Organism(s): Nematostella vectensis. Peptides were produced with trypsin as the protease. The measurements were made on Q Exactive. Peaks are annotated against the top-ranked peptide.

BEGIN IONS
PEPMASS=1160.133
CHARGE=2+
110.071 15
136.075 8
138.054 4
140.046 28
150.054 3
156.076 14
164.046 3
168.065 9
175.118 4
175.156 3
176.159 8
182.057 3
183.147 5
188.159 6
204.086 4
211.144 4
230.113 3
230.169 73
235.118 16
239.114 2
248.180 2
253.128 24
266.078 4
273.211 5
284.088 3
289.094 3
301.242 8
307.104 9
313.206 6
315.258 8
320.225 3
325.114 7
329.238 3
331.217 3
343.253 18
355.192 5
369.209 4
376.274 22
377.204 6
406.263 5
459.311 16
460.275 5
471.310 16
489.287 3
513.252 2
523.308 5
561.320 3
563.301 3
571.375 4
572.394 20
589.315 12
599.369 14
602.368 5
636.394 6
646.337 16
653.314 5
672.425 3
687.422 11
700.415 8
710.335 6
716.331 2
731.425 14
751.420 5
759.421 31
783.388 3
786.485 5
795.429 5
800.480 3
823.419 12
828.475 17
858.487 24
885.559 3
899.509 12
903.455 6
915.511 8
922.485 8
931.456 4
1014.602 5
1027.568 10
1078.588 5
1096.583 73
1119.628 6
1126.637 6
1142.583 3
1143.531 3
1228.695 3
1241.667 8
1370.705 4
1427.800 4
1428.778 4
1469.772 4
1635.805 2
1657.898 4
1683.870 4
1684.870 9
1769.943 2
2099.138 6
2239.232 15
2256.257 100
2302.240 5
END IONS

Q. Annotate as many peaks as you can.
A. {"cleaved tag": 230.169, "a(1)": 315.258, "b(1)": 343.253, "y(1)": 376.274, "y(2)-CH4SO": 459.311, "b(2)": 471.310, "y(2)": 523.308, "a(3)": 571.375, "y(3)-CH4SO": 572.394, "b(3)": 599.369, "y(3)": 636.394, "a(4)": 672.425, "y(4)-CH4SO": 687.422, "b(4)": 700.415, "y(4)": 751.420, "y(5)-CH4SO": 786.485, "a(5)": 800.480, "b(5)": 828.475, "y(6)-CH4SO": 885.559, "b(6)": 899.509, "y(7)-CH4SO": 1014.602, "b(7)": 1027.568, "y(7)": 1078.588, "b(8)": 1126.637, "y(9)-CH4SO": 1228.695, "b(9)": 1241.667, "b(10)": 1370.705, "b(11)": 1469.772, "b(13)": 1683.870}

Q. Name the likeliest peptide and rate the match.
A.
#1 [TMT6plex]-LQQTQAQVDEVVDIM[Oxidation]K[TMT6plex] - 0.99

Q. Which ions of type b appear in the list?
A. b1, b2, b3, b4, b5, b6, b7, b8, b9, b10, b11 and b13.

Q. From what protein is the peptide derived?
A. V-SNARE coiled-coil homology domain-containing protein (NEMVEDRAFT_v1g57994, A7S1M0), residues 6 to 21.

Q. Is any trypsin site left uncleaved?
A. No.

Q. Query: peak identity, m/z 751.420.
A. That peak, m/z 751.420, is y(4): the last 4 residues (DIMK), charge 1+.